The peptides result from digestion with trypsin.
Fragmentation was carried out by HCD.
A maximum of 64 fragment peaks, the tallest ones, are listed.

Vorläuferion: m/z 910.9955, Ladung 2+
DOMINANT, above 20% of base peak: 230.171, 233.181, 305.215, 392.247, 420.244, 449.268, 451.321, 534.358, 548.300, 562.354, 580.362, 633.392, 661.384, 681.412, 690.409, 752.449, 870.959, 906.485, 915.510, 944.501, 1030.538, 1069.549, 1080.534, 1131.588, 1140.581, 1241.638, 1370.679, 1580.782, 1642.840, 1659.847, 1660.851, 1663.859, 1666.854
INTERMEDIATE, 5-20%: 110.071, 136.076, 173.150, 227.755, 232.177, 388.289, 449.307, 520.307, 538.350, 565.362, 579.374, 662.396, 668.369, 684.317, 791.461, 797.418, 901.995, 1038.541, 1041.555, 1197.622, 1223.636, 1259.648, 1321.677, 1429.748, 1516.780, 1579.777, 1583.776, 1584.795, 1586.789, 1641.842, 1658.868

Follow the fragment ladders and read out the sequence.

The precursor has m/z 910.9955 and charge 2+, which gives a neutral mass of 1819.976 Da.

y ladder from the C-terminus, baseline water + proton = 19.018:
y1 451.321: +432.303 = K(+304.21)
y2 580.362: +129.041 = E
y3 681.412: +101.050 = T
y4 752.449: +71.037 = A
y5 915.510: +163.061 = Y
y6 1030.538: +115.028 = D
y7 1131.588: +101.050 = T
y8 1259.648: +128.060 = Q
y10 1429.748: +170.100 = possibly A + V, or G + L/I
Spacing between the final y ion and MH+: 391.24 = S with the terminal +304.21

With a proton (1.007) as the starting point, the b ladder from the N-terminus reads:
b1 392.247: +391.240 = S with the terminal +304.21
b2 449.268: +57.021 = G
b3 562.354: +113.086 = L/I
b4 690.409: +128.055 = Q
b5 791.461: +101.052 = T
b6 906.485: +115.024 = D
b7 1069.549: +163.064 = Y
b8 1140.581: +71.032 = A
b9 1241.638: +101.057 = T
b10 1370.679: +129.041 = E
MH+ - H2O - last b ion: 432.29 = K(+304.21)

It matches [TMTpro]-SGLQTDYATEK[TMTpro], which is 1819.981 Da by calculation. Note that the steps do not separate L from I.

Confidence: very high
Peak annotations:
136.076 → imm(Y)
305.215 → intact tag
392.247 → b1
449.268 → b2
451.321 → y1
534.358 → a3
562.354 → b3
580.362 → y2
681.412 → y3
690.409 → b4
752.449 → y4
791.461 → b5
901.995 → precursor-H2O^2+
906.485 → b6
915.510 → y5
1030.538 → y6
1041.555 → a7
1069.549 → b7
1131.588 → y7
1140.581 → b8
1223.636 → b9-H2O
1241.638 → b9
1259.648 → y8
1370.679 → b10
1429.748 → y10